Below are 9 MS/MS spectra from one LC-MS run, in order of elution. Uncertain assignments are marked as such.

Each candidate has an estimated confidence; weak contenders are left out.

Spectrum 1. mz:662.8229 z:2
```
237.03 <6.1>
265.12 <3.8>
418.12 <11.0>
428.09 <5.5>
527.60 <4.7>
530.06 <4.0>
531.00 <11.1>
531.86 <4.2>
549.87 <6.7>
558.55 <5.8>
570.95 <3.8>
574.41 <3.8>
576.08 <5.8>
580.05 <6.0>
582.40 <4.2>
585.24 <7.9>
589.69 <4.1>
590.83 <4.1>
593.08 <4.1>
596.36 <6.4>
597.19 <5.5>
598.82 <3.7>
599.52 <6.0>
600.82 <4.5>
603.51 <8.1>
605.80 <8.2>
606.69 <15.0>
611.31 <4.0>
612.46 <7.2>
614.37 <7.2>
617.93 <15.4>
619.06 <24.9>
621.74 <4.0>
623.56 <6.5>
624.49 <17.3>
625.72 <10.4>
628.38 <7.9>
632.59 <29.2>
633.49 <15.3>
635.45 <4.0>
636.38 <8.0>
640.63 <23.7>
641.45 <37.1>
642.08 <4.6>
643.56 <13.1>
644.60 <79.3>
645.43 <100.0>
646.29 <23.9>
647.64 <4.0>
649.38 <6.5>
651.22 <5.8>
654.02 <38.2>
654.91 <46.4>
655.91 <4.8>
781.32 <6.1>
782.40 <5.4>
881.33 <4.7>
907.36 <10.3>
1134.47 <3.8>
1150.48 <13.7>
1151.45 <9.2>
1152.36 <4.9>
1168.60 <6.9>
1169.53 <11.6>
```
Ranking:
#1 TYYVNHESRR (prob. 0.99)
PTMs: none
Peaks accounted for: 418.12 y3, 531.00 y8 2+, 612.46 y9 2+, 265.12 b2, 428.09 b3, 641.45 b5, 907.36 b7, 1150.48 b9, 781.32 y6-NH3, 603.51 y9-H2O 2+, 237.03 a2, 654.02 parent-H2O 2+, 1151.45 b9 13C

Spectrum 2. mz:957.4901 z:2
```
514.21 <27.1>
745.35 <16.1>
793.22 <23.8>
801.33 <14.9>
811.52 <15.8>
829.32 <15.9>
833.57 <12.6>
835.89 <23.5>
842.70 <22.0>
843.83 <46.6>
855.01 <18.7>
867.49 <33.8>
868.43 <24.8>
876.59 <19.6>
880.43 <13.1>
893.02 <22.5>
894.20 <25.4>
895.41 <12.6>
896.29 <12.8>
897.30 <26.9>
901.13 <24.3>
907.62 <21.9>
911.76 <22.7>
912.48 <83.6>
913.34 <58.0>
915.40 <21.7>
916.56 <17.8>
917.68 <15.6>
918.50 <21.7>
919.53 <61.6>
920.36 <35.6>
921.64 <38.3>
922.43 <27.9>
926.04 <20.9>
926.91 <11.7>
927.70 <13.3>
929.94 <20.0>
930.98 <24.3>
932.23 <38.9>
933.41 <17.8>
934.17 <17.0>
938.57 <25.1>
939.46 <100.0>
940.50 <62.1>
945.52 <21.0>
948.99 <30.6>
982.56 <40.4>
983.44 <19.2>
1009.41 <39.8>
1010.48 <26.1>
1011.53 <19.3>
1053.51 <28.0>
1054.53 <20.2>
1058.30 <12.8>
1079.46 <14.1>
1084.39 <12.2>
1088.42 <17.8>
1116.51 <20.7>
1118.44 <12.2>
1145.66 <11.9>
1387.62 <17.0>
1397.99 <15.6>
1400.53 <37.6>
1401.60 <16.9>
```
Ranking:
#1 ASMVQSQEAPKQDAPAKK (prob. 0.90)
PTMs: none
Peaks accounted for: 514.21 y5, 982.56 y9, 1053.51 y10, 932.23 b9, 1400.53 b13, 933.41 b9 13C, 983.44 y9 13C, 1054.53 y10 13C, 1401.60 b13 13C

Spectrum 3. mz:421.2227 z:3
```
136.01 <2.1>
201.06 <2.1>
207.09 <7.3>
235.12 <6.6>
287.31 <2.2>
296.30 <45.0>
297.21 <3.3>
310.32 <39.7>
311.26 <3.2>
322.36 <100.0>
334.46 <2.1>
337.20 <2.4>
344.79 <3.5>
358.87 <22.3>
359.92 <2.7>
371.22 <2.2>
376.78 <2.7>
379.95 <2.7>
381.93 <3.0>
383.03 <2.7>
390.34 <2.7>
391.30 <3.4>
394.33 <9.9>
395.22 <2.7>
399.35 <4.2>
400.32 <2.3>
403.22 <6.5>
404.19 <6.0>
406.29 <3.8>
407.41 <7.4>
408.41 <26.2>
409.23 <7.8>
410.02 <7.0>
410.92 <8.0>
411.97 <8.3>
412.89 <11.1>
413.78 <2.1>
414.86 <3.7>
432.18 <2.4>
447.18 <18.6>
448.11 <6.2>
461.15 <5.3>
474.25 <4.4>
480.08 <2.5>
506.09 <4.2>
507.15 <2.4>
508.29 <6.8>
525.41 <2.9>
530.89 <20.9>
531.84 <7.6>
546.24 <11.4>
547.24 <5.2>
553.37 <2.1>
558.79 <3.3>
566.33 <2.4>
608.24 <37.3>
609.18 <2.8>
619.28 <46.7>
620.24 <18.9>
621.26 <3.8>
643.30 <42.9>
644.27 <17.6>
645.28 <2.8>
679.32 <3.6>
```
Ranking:
#1 GYREIPVGNEK (prob. 0.95)
PTMs: none
Peaks accounted for: 447.18 y4, 546.24 y5, 643.30 y6, 322.36 y6 2+, 619.28 b5, 310.32 b5 2+, 358.87 b6 2+, 408.41 b7 2+, 136.01 Y immonium, 448.11 y4 13C, 547.24 y5 13C, 620.24 b5 13C, 644.27 y6 13C

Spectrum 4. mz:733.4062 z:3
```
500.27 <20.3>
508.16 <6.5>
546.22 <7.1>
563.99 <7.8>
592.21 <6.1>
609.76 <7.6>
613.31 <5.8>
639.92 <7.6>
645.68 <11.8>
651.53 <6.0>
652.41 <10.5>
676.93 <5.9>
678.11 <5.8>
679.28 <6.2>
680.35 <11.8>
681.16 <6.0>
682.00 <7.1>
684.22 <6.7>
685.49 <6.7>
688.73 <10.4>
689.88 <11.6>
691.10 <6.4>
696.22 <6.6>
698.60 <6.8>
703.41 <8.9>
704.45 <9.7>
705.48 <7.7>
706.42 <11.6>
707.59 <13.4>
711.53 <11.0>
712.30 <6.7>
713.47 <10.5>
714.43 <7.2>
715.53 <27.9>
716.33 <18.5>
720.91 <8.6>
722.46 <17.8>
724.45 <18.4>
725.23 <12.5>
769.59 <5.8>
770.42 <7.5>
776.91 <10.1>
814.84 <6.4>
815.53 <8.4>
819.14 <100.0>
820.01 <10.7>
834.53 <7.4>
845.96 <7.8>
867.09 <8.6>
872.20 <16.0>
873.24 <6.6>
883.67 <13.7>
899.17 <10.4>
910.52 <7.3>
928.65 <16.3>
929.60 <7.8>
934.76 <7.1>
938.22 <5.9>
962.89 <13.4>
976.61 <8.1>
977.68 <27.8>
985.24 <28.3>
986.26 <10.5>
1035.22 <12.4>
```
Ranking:
#1 TKLLNGPDVETGTSTAIPQKK (prob. 0.99)
PTMs: none
Peaks accounted for: 500.27 y4, 680.35 y13 2+, 872.20 y17 2+, 928.65 y18 2+, 985.24 y19 2+, 724.45 b7, 707.59 b14 2+, 706.42 b7-H2O

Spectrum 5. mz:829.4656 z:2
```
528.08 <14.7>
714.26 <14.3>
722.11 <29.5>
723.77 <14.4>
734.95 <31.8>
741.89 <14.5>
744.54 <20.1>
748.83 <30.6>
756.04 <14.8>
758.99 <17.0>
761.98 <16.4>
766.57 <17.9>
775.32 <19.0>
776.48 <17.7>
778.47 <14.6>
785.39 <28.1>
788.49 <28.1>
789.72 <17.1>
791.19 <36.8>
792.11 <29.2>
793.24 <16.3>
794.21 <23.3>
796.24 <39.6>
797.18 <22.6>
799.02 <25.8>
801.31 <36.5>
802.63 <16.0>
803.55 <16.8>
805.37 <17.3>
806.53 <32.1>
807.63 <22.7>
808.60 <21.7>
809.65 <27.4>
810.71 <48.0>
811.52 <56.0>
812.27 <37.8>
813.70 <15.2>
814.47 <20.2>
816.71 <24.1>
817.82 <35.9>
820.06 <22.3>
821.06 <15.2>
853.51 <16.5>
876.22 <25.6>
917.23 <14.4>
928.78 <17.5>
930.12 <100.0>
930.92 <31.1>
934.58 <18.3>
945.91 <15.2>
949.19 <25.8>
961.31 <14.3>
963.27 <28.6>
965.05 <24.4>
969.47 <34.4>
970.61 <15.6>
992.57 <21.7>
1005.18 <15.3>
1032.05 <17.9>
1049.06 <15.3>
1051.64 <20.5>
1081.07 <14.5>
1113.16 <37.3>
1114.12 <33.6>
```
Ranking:
#1 GIGKGSSAADKVVAEIR (prob. 0.60)
Peaks accounted for: 814.47 y7, 744.54 y15 2+, 801.31 y16 2+

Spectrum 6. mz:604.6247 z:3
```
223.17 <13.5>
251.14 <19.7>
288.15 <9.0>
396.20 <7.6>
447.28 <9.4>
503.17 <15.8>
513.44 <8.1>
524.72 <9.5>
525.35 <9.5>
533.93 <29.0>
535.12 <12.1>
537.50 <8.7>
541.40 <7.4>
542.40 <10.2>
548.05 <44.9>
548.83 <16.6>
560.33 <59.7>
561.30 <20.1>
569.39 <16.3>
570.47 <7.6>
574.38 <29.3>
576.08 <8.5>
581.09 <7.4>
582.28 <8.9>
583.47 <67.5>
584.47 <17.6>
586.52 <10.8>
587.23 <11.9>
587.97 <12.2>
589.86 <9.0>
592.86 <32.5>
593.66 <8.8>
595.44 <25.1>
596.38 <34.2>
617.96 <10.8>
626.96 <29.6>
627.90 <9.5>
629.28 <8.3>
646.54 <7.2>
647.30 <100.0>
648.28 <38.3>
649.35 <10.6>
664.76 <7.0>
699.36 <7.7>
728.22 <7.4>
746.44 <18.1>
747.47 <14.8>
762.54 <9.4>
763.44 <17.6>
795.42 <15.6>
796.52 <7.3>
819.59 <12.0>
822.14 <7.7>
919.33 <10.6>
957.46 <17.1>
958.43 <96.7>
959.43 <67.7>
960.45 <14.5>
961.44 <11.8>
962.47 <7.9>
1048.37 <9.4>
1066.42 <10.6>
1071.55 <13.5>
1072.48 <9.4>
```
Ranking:
#1 EDVKSC(cam)AEFVSGSQLR (prob. 0.90)
PTMs: carbamidomethylation on C6
Peaks accounted for: 288.15 y2, 503.17 y4, 560.33 y5, 647.30 y6, 746.44 y7, 447.28 y8 2+, 919.33 b8, 1066.42 b9, 533.93 b9 2+, 583.47 b10 2+, 626.96 b11 2+, 819.59 b15 2+, 629.28 y6-H2O, 541.40 b5-H2O, 524.72 b9-H2O 2+, 574.38 b10-H2O 2+, 617.96 b11-H2O 2+, 561.30 y5 13C, 648.28 y6 13C

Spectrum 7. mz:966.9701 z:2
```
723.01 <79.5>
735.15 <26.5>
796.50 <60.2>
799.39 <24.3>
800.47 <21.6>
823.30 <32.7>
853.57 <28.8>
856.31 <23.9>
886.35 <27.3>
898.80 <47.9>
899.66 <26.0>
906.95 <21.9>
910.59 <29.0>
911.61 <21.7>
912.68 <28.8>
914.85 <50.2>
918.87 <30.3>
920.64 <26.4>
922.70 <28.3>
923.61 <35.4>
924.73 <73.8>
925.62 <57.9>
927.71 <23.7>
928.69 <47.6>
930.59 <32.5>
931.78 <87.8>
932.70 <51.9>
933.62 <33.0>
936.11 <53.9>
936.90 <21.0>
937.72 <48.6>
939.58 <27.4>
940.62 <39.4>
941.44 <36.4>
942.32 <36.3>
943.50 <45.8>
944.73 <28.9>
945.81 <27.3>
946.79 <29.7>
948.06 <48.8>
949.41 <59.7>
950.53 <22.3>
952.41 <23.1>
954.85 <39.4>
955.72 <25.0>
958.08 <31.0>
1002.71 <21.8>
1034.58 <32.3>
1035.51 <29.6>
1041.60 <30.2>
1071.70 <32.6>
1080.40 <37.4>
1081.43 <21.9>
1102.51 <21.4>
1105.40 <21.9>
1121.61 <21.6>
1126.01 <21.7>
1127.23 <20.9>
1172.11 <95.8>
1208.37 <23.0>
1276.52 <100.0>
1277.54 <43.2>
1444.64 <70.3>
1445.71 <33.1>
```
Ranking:
#1 LLDFPAPVC(cam)AQEGLSC(cam)R (prob. 0.90)
PTMs: carbamidomethylation on C9 and carbamidomethylation on C16
Peaks accounted for: 1080.40 y9, 1276.52 y11, 1444.64 y13, 723.01 y13 2+, 796.50 y14 2+, 910.59 y16 2+, 853.57 b8, 958.08 parent-H2O 2+, 1081.43 y9 13C, 1277.54 y11 13C, 1445.71 y13 13C

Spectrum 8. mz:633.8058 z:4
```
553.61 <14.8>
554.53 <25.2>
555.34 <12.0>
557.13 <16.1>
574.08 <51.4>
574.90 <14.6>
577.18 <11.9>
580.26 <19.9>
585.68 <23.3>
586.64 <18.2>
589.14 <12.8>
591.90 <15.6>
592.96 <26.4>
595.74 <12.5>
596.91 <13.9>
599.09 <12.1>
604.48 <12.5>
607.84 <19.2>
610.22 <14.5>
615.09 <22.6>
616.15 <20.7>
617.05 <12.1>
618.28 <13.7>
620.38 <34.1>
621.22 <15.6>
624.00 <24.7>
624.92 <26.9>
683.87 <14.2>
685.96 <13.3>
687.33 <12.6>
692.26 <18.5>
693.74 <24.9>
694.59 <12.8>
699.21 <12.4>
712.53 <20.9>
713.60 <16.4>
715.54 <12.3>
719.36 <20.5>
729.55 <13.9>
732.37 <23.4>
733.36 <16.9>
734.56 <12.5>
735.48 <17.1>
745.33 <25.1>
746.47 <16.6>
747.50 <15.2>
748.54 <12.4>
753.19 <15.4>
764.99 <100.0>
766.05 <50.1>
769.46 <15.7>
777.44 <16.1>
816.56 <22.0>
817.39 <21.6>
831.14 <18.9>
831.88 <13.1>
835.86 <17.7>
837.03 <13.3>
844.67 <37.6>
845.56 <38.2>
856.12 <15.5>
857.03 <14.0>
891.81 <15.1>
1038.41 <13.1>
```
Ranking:
#1 ILQSSSEVGYDAMLGDFVNMVEK (prob. 0.90)
PTMs: none
Peaks accounted for: 620.38 y5, 719.36 y6, 1038.41 y9, 816.56 y14 2+, 745.33 b7, 844.67 y15 2+ or b8, 621.22 y5 13C

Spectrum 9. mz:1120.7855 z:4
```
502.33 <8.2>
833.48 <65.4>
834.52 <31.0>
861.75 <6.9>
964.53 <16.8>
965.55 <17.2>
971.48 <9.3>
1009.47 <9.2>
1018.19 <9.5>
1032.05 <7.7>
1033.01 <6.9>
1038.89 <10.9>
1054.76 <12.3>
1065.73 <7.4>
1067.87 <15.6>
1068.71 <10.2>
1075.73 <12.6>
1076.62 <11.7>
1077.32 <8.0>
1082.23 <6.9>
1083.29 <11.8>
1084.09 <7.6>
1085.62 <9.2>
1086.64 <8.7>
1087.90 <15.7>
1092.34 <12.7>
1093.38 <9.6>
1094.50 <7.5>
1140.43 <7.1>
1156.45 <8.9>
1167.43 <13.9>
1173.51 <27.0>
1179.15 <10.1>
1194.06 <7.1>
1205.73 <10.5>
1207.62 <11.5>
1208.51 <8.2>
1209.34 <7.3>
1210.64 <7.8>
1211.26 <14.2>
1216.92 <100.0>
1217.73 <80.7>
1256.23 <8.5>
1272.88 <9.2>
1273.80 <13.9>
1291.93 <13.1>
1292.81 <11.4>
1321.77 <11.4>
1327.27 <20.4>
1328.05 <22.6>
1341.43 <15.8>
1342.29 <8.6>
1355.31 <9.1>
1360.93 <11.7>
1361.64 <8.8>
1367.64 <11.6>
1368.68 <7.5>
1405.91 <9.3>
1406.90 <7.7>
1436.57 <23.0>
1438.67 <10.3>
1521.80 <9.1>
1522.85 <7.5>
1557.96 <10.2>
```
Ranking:
#1 LLMMGEPAKGWQELAGHLGYQAEAVETMAC(cam)DQMPAYTLLR (prob. 0.90)
PTMs: carbamidomethylation on C30
Peaks accounted for: 502.33 y4, 833.48 y7, 964.53 y8, 1207.62 y10, 1367.64 y11, 1438.67 y12, 1085.62 y19 2+, 971.48 b9, 1256.23 b23 2+, 1291.93 b24 2+, 861.75 b24 3+, 1341.43 b25 2+, 1405.91 b26 2+, 1521.80 b28 2+, 1216.92 b33 3+, 1272.88 b35 3+, 1327.27 b36 3+, 1360.93 b37 3+, 1140.43 y20-H2O 2+, 834.52 y7 13C, 1208.51 y10 13C, 1368.68 y11 13C

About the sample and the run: Sample organism: Mus musculus. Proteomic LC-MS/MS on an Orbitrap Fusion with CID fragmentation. Experimental condition: material: pulmonary artery smooth muscle cells; genotype: BMPR2 mutant, PERK conditional knockout; treatment: hypoxia. Cleaved with trypsin. Which instrument? Orbitrap Fusion ETD. Fragment masses are of low resolution, good to about 0.5 m/z.